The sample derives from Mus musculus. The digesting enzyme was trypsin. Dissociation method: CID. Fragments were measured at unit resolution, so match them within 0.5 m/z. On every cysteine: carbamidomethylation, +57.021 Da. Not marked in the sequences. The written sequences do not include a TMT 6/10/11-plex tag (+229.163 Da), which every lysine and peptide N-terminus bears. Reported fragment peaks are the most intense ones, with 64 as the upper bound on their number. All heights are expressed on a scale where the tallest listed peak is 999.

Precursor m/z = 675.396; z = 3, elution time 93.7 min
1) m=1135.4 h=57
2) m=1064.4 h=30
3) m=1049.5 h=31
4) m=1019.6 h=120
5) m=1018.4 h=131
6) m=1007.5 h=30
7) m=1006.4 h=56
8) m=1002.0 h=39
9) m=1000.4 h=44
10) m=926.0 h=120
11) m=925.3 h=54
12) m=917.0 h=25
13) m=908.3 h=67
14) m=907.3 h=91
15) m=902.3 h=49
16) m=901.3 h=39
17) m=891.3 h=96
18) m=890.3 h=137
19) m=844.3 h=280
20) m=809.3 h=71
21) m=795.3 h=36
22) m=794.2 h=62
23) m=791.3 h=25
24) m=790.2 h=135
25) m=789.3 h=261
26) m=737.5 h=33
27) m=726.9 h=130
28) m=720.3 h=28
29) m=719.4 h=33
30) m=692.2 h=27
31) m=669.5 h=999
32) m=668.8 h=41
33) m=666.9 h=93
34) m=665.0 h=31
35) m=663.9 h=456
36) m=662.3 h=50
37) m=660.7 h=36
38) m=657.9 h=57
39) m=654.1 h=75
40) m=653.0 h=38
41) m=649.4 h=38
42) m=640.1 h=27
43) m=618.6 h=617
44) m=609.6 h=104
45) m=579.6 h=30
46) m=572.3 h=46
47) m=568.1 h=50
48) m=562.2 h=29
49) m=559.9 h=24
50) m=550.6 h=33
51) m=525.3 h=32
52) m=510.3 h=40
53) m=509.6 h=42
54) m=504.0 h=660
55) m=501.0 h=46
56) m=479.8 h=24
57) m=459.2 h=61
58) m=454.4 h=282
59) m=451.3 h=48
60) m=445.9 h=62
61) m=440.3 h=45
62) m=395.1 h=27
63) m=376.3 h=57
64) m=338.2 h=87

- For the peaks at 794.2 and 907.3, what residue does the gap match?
  The distance between the peaks is 113.1, which fits the residue mass of leucine or isoleucine (L/I), 113.1.

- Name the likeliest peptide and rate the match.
  PLPGAELVQTPLQLYR
Probability correct: 0.99

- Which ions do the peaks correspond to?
  338.2 → y2
440.3 → b2
454.4 → b7 2+
504.0 → b8 2+
509.6 → y8 2+
609.6 → b10-H2O 2+ or b10-NH3 2+
618.6 → b10 2+
666.9 → b11 2+
669.5 → precursor-H2O 3+
692.2 → y5
789.3 → y6
790.2 → y6 13C
794.2 → b6
795.3 → b6 13C
844.3 → b14 2+
890.3 → y7
891.3 → y7 13C
907.3 → b7
908.3 → b7 13C
926.0 → b15 2+
1006.4 → b8
1007.5 → b8 13C
1018.4 → y8

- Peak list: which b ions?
  b2, b6, b7, b8, b10, b11, b14 and b15.

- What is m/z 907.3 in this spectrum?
  The annotation at m/z 907.3 is b7, which stands for the first 7 residues (PLPGAEL), charge 1+.

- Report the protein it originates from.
  LYR motif-containing protein 9 (Lyrm9, Q3UN90), residues 3 to 18.